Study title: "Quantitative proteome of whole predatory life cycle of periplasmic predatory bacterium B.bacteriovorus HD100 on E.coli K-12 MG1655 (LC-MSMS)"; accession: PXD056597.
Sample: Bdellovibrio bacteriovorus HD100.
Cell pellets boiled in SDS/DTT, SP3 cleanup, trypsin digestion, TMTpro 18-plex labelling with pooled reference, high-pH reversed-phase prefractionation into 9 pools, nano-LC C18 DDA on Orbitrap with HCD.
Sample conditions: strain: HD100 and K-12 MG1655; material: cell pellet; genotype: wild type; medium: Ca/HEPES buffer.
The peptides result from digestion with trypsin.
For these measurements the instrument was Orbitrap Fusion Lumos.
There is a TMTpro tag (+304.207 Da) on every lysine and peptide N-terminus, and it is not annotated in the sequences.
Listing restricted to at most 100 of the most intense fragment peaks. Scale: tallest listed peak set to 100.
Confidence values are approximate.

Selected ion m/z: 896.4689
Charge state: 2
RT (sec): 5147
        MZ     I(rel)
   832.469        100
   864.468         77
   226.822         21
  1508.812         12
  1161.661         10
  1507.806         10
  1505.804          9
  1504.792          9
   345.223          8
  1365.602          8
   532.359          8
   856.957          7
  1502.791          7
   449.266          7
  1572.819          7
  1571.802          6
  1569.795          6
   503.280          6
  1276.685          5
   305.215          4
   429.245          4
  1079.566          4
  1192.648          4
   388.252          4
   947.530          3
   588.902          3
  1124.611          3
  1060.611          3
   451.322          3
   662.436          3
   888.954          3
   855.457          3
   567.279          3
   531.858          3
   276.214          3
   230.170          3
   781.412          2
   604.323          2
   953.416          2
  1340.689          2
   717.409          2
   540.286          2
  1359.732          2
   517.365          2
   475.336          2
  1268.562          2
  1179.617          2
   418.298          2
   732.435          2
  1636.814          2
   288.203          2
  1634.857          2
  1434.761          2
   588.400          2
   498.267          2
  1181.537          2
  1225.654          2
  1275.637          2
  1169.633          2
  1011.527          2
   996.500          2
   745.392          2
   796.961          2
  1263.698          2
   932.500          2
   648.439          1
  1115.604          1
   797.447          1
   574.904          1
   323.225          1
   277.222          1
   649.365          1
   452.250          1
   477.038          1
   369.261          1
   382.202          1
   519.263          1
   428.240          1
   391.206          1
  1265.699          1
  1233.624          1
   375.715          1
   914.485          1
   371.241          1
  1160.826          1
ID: M[+15.9949]DTISQFLTM[+15.9949]IR
Probability: 90%
Chemical formula: C71[13C]7H131N17[15N]2O24S2
Theoretical neutral mass: 1790.9231 Da
Precursor error: +0.1 ppm
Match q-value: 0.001
Source protein: Small ribosomal subunit protein uS8 (rpsH, Q6MJ26)
Organism: Bdellovibrio bacteriovorus
Residues whose order the peaks leave open: S5-Q6, L8-M10, I11-R12
Annotated peaks: y2 at 288.20 | cleaved tag at 305.22 | y3-CH4SO at 371.24 | b1 at 452.25 | b2-CH4SO at 503.28 | y4-NH3 at 519.26 | b2 at 567.28 | y10-H2O(2+) at 604.32 | y5 at 649.37 | b4-CH4SO at 717.41 | y6-CH4SO at 732.44 | b4 at 781.41 | precursor-CH4SO(2+) at 864.47 | b6-CH4SO at 932.50 | y8-CH4SO at 947.53 | b6 at 996.50 | y8 at 1011.53 | y9-CH4SO at 1060.61 | b7-CH4SO at 1079.57 | y9 at 1124.61 | y10-CH4SO at 1161.66 | b8-CH4SO at 1192.65 | y10 at 1225.65 | y11-CH4SO at 1276.69 | y11 at 1340.69